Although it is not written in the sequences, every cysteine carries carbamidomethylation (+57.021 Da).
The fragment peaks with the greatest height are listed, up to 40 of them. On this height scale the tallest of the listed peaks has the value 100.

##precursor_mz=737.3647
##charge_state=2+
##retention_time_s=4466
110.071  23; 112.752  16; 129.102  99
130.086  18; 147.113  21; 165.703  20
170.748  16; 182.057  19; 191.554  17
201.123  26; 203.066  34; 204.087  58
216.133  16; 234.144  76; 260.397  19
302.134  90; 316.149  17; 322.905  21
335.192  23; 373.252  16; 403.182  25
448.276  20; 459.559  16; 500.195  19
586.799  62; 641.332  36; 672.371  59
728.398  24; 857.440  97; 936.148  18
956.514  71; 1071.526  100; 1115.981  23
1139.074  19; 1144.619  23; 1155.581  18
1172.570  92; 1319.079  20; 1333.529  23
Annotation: 147.113 [y(1) +K], 234.144 [y(2) +S], 335.192 [y(3) +T], 448.276 [y(4) +L], 672.371 [y(6) +SH], 857.440 [y(8) +NA], 956.514 [y(9) +V], 586.799 [y(11)++ +TD], 203.066 [b(2) +SD], 302.134 [b(3) +V], 403.182 [b(4) +T], 129.102 [y(1)-H2O], 130.086 [y(1)-NH3], 216.133 [y(2)-H2O], 500.195 [b(5)-H2O], 201.123 [VT internal], 316.149 [DVT internal], 110.071 [imm H]
First choice: SDVTDVNASHLTSK
Probability: 99%
PTMs: none; Formula: C60H100N18O25; Calculated monoisotopic mass: 1472.7107 Da; Intensity explained: 56%; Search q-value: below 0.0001; Residues whose order the peaks leave open: S1-D2, N7-A8, S9-H10

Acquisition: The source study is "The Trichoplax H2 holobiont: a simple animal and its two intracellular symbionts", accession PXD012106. The sample was prepared from Trichoplax sp. H2. The sample: material: whole animals. Cleavage enzyme: trypsin. Measured on Q Exactive (HCD).